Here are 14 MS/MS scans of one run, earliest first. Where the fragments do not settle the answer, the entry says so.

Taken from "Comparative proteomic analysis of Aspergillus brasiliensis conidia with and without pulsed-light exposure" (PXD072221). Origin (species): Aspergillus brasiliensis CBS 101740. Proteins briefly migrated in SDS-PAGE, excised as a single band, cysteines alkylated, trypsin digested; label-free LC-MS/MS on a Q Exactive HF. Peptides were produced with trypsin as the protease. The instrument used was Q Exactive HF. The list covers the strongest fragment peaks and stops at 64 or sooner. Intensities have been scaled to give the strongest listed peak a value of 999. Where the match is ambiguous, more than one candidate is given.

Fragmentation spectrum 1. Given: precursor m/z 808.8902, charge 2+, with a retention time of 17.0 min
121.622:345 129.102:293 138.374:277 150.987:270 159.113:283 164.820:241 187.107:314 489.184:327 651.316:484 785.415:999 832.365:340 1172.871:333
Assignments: y7 at 785.415 | y12^2 at 651.316 | b2 +SV at 187.107 | b8 at 832.365 | a2 at 159.113
Leading candidate: SVESGEKDPIRSPSE (possible, 60%)

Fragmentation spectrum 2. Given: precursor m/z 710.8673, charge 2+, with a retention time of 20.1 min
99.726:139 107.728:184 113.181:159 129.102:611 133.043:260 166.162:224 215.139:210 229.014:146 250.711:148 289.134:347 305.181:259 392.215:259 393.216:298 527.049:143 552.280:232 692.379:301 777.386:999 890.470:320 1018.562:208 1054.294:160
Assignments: y5 at 552.280 | y7 +PQ at 777.386 | y8 +L at 890.470 | y9 +K at 1018.562 | y1-H2O at 129.102 | a2 at 215.139 | imm(C(cam)) at 133.043
Leading candidate: ELC(cam)KLPQGQGYK (probable, 90%)
Monoisotopic mass: 1419.7180 Da
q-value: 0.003

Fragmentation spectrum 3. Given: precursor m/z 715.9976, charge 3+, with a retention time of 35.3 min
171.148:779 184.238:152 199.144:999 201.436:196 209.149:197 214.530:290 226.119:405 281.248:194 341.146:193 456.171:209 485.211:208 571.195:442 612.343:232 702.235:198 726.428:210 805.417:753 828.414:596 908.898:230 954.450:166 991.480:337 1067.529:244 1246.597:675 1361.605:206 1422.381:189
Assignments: y6 at 612.343 | y8 +SE at 828.414 | y9 +Y at 991.480 | y12 +PSA at 1246.597 | y17^2 at 908.898 | b2 +VV at 199.144 | a2 at 171.148 | int PEN at 341.146 | int PEND at 456.171 | int PENDD at 571.195
Leading candidate: VVMPENDDPSAYSESGHIAK (probable, 90%)
Monoisotopic mass: 2144.9684 Da
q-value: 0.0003

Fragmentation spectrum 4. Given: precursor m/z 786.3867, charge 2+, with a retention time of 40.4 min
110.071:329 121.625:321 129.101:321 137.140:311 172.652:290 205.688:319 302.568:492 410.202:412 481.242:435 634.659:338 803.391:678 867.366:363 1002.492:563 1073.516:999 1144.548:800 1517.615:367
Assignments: y8 at 803.391 | y10 +QA at 1002.492 | y11 +A at 1073.516 | y12 +A at 1144.548 | y1-H2O at 129.101 | b4-H2O at 410.202 | b5-H2O at 481.242
Leading candidate: EGLQAAQAAEEAAQGK (probable, 90%)
Monoisotopic mass: 1570.7587 Da
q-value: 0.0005

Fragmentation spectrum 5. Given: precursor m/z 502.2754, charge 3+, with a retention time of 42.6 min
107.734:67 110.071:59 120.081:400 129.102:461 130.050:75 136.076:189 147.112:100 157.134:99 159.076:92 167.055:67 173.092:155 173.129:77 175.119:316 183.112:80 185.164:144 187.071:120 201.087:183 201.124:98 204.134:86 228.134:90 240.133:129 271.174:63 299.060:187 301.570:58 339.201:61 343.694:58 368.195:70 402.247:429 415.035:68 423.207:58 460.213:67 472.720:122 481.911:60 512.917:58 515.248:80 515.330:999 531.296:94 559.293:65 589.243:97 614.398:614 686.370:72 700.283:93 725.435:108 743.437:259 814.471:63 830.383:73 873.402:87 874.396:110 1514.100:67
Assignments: y1 +R at 175.119 | y3 +NL at 402.247 | y4 +I at 515.330 | y5 +V at 614.398 | y6 +E at 743.437 | y7 +A at 814.471 | y2-NH3 at 271.174 | y6-H2O at 725.435 | b2-NH3 at 240.133 | b2-H2O^2 at 120.081 | b4-NH3 at 460.213 | b5-NH3 at 559.293 | b8-H2O at 873.402 | b8-NH3 at 874.396 | int DA-CO at 159.076 | int AE-CO at 173.092 | int DA at 187.071 | int AE at 201.087 | int IN at 228.134 | imm(Y) at 136.076
Leading candidate: QKYGVDAEVINLR (confident, 99%)
Monoisotopic mass: 1503.8045 Da
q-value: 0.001

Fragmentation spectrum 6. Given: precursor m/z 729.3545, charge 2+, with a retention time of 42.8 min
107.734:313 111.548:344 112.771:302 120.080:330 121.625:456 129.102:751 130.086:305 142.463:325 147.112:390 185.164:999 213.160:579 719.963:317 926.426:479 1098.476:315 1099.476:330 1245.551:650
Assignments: y1 +K at 147.112 | y7 at 926.426 | y9 +GD at 1098.476 | y10 +F at 1245.551 | b2 +LV at 213.160 | y1-H2O at 129.102 | y1-NH3 at 130.086 | a2 at 185.164 | imm(F) at 120.080 | y9 13C at 1099.476
Leading candidate: LVFGDYREEMAK (probable, 90%)
Monoisotopic mass: 1456.7021 Da
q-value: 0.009

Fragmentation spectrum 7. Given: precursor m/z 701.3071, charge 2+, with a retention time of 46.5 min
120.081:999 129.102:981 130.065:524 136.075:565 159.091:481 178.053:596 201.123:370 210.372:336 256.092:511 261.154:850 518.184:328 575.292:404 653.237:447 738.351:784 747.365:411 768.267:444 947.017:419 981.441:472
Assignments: y3 +GGK at 261.154 | y5 +WQ at 575.292 | y6 +Y at 738.351 | y8 +NE at 981.441 | y1-H2O at 129.102 | b3-H2O at 256.092 | b5-NH3 at 518.184 | imm(F) at 120.081 | imm(Y) at 136.075 | imm(W) at 159.091
Leading candidate: ASDFNEYWQGGK (probable, 90%)
Monoisotopic mass: 1400.5997 Da
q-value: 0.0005

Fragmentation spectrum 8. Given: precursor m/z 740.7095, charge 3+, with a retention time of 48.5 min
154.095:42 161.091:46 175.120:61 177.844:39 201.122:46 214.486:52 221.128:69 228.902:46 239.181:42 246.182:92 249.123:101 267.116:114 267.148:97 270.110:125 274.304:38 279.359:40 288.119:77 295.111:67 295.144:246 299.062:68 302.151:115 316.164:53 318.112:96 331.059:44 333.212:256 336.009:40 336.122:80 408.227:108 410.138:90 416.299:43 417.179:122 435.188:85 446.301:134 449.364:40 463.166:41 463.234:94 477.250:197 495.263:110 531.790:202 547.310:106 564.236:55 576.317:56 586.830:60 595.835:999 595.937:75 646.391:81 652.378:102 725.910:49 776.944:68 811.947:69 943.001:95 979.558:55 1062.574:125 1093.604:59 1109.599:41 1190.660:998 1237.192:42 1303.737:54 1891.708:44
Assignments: y3 +LRK at 416.299 | y5 +ET at 646.391 | y8 +PHV at 979.558 | y10 +GG at 1093.604 | y10^2 at 547.310 | y11 +P at 1190.660 | y11^2 at 595.835 | y12 +I at 1303.737 | y12^2 at 652.378 | y13^2 +F at 725.910 | y15^2 +AT at 811.947 | y17^2 +FD at 943.001 | b3 +STM(ox) at 336.122 | y11-H2O^2 at 586.830 | b3-H2O at 318.112 | a2 at 161.091 | int TF-CO at 221.128 | int TF at 249.123 | int M(ox)F-CO at 267.116 | int DAT-H2O at 270.110 | int DAT at 288.119 | int M(ox)F at 295.111 | int M(ox)FD at 410.138 | int FDAT at 435.188
Leading candidate: STM(ox)FDATFIPGGPHVETLRK (probable, 90%)
Monoisotopic mass: 2219.1045 Da
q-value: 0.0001

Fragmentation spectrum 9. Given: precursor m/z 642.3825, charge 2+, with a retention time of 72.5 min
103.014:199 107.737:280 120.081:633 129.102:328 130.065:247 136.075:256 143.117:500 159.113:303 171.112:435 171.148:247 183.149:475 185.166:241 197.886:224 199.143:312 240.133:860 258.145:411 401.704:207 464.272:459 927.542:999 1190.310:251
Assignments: y9 at 927.542 | y9^2 at 464.272 | b2 +GL at 171.112 | b3 +S at 258.145 | y1-H2O at 129.102 | b3-H2O at 240.133 | a2 at 143.117
Leading candidate: GLSVPDTGLALLK (probable, 90%)
Monoisotopic mass: 1282.7497 Da
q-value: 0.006

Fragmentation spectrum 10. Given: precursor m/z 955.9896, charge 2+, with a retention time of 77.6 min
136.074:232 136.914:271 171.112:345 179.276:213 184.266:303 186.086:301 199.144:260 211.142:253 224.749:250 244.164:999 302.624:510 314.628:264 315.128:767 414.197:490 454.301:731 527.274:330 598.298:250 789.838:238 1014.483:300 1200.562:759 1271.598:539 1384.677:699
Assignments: y2 +PK at 244.164 | y4 +PL at 454.301 | y9 at 1014.483 | y10 +W at 1200.562 | y12 +LA at 1384.677 | b2 +AN at 186.086 | b3 +E at 315.128 | b4 +V at 414.197 | b5 +I at 527.274 | b11 at 1271.598 | int PL at 211.142
Leading candidate: ANEVILAWEMNGEPLPK (confident, 99%)
Monoisotopic mass: 1909.9608 Da
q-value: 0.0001

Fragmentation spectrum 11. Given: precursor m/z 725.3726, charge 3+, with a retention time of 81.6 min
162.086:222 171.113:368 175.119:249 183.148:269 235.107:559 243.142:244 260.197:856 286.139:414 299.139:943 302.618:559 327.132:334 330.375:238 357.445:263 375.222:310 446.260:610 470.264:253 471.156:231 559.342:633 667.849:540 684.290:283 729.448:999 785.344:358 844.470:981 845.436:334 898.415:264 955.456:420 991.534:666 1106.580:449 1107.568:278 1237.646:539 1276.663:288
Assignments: y2 +IK at 260.197 | y3 +D at 375.222 | y4 +A at 446.260 | y5 +L at 559.342 | y7 +GL at 729.448 | y8 +D at 844.470 | y9 +F at 991.534 | y10 +D at 1106.580 | y12 +GL at 1276.663 | b2 +YY at 327.132 | b5 +NKD at 684.290 | b6 +T at 785.344 | b7 +I at 898.415 | b8 +G at 955.456 | a2 at 299.139 | int IG at 171.113 | int NK at 243.142 | int GLD at 286.139
Leading candidate: YYNKDTIGLDFDGLLADIK (confident, 99%)
Monoisotopic mass: 2173.0943 Da
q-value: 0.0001

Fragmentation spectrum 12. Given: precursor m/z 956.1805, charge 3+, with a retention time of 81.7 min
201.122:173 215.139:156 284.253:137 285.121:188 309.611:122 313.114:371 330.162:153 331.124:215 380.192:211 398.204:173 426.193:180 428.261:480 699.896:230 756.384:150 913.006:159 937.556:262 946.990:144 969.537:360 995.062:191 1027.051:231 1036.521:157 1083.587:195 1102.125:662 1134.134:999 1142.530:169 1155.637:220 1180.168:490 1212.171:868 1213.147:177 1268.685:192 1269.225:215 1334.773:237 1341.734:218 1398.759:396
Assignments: y4 at 428.261 | y12 at 1341.734 | y13 +G at 1398.759 | y13^2 at 699.896 | y17^2 at 913.006 | y18^2 +I at 969.537 | y19^2 +D at 1027.051 | y20^2 +L at 1083.587 | y21^2 +T at 1134.134 | y23^2 +GV at 1212.171 | b4 at 331.124 | b25^2 at 1268.685 | y13-CH4SO at 1334.773 | y19-CH4SO^2 at 995.062 | y21-CH4SO^2 at 1102.125 | y23-CH4SO^2 at 1180.168 | b4-H2O at 313.114 | b5-H2O at 426.193 | int SI at 201.122 | int TL at 215.139 | int GPDK at 398.204
Leading candidate: EGGSIGVTLDIQNALGPDKSIM(ox)LLPVGR (probable, 90%)
Monoisotopic mass: 2865.5270 Da
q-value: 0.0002

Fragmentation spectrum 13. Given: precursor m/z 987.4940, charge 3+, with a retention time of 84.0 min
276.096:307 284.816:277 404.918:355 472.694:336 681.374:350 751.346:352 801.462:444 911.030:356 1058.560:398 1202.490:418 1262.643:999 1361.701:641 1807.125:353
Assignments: y7 at 801.462 | y10 +AAD at 1058.560 | y12 +GF at 1262.643 | y13 +V at 1361.701 | y13^2 at 681.374
Leading candidate: IGGDDESGDGANIVLSVVGFAADGQALKER (possible, 60%)

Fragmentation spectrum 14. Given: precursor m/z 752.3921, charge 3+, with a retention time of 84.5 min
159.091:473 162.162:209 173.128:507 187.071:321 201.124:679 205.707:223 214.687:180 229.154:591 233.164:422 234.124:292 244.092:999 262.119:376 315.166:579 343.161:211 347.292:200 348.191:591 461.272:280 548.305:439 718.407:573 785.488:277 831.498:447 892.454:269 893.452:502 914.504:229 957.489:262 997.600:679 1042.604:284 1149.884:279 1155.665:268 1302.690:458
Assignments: y4 at 348.191 | y5 +L at 461.272 | y6 +S at 548.305 | y8 +GL at 718.407 | y9 +L at 831.498 | y13 at 1302.690 | b2 +GE at 187.071 | b3 +G at 244.092 | b4 +V at 343.161 | a4 at 315.166 | imm(W) at 159.091
Leading candidate: GEGVPEVGEVWGVELGLSLGSGK (probable, 90%)
Monoisotopic mass: 2254.1481 Da
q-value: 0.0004